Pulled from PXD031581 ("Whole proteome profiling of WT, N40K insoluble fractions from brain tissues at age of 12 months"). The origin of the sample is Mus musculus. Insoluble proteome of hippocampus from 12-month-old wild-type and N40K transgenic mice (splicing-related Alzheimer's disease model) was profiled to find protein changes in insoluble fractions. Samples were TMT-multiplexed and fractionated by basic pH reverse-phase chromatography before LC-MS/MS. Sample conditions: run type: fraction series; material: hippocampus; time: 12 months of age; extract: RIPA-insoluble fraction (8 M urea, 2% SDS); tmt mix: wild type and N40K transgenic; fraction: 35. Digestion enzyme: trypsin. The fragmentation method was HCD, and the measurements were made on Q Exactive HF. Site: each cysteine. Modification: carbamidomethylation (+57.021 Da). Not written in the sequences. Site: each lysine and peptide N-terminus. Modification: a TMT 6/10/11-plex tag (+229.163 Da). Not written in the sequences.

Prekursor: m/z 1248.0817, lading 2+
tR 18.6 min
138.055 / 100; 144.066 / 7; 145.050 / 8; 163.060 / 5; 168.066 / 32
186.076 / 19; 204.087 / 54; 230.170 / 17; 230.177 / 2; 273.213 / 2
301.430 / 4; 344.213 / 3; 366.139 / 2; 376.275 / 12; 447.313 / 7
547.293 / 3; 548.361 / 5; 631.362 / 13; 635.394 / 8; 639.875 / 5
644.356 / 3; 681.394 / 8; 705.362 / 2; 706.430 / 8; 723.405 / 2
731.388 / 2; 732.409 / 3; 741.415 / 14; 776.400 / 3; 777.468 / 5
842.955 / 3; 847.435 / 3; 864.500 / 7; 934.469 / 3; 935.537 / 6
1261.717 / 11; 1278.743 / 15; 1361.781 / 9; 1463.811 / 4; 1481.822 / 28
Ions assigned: 138.055 HexNAc fragment oxonium; 144.066 HexNAc fragment oxonium; 168.066 HexNAc-2H2O oxonium; 186.076 HexNAc-H2O oxonium; 204.087 HexNAc oxonium; 230.170 cleaved tag; 344.213 b1; 366.139 HexHexNAc oxonium; 376.275 y1; 447.313 y2; 548.361 y3; 635.394 y4; 639.875 Y0²⁺; 644.356 b5; 706.430 y5; 731.388 b6; 741.415 Y1²⁺; 777.468 y6; 842.955 Y2²⁺; 864.500 y7; 935.537 y8; 1278.743 Y0; 1481.822 Y1
Peptide: N[Glycan:HexNAc2Hex5]ASAASTAK (high)
Molecular formula: C94[13C]8H173N15[15N]2O53
Precursor error: -3.4 ppm
Source protein: Laminin subunit beta-2 (Lamb2, Q61292)
Position in protein: 1250-1258
Measured neutral mass: 2494.149 Da